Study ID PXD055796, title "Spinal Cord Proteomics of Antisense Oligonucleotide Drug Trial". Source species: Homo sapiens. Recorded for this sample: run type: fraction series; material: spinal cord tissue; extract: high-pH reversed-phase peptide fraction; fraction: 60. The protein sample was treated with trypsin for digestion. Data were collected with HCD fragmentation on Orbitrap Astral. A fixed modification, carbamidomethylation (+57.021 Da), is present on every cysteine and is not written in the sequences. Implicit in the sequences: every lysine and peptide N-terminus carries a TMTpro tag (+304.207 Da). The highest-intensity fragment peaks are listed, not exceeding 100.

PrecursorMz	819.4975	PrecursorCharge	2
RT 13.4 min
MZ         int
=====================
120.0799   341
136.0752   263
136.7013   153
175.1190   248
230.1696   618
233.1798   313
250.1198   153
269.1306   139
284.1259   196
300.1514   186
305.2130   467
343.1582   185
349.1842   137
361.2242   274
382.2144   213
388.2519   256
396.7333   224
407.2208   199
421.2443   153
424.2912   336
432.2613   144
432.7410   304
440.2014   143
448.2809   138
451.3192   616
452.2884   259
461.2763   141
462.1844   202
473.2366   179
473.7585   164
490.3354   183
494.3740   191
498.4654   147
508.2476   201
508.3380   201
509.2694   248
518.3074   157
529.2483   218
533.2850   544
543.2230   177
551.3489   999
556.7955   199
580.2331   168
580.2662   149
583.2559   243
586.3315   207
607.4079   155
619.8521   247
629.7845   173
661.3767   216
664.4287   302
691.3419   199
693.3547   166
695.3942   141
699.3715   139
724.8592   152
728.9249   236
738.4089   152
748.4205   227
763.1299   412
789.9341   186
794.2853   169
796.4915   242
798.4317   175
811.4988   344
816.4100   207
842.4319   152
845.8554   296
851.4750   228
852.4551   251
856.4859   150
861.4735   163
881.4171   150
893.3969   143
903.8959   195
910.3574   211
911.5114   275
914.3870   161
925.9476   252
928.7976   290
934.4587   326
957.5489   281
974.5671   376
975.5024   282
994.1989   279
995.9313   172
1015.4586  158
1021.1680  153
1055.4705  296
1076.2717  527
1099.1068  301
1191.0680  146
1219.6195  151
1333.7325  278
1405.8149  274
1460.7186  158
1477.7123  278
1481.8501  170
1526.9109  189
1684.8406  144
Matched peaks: 451.3192 -> y1, 508.3380 -> y2, 607.4079 -> y3, 811.4988 -> y5, 974.5671 -> y6, 452.2884 -> b1, 551.3489 -> b2, 664.4287 -> b3, 957.5489 -> y6-NH3, 424.2912 -> a1, 120.0799 -> F immonium, 136.0752 -> Y immonium, 305.2130 -> intact tag
Match: FVLYGFVGK
Estimated probability: 99%
Lower-ranked matches: none
Precursor mass error: -2.0 ppm
Bond coverage: 7 of 8
Protein's organism: Homo sapiens
Measured neutral mass: 1636.980 Da